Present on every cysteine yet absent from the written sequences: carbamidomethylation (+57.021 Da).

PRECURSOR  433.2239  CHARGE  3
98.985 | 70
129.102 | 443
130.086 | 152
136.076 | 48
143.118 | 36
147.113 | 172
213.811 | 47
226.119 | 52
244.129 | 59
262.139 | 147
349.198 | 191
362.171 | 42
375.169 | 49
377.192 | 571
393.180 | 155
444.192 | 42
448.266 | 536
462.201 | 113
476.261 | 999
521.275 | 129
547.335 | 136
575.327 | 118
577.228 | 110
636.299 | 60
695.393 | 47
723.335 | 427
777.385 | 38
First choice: RGYVVSDKMDK (almost certain)
PTMs: none | Precursor mass error: +0.2 ppm | Backbone bonds with an ion: 8 of 10 | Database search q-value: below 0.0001 | Observed mass: 1296.650 Da
Assigned peaks:
98.985 | 70 (unknown)
129.102 | 443 (y1-H2O+)
130.086 | 152 (y1-NH3+)
136.076 | 48 (imm Y)
143.118 | 36 (unknown)
147.113 | 172 (y1+)
213.811 | 47 (unknown)
226.119 | 52 (unknown)
244.129 | 59 (y2-H2O+)
262.139 | 147 (y2+)
349.198 | 191 (a3+)
362.171 | 42 (y6++)
375.169 | 49 (y3-H2O+)
377.192 | 571 (b3+)
393.180 | 155 (y3+)
444.192 | 42 (unknown)
448.266 | 536 (a4+)
462.201 | 113 (internal-SDKM)
476.261 | 999 (b4+)
521.275 | 129 (y4+)
547.335 | 136 (a5+)
575.327 | 118 (b5+)
577.228 | 110 (unknown)
636.299 | 60 (y5+)
695.393 | 47 (unknown)
723.335 | 427 (y6+)
777.385 | 38 (b7+)

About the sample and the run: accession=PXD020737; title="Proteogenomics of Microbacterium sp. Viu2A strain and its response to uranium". The sample under study is from Microbacterium sp. Sample details: strain: Viu2A. Proteins were cut into peptides with trypsin. Data were collected on Q Exactive HF.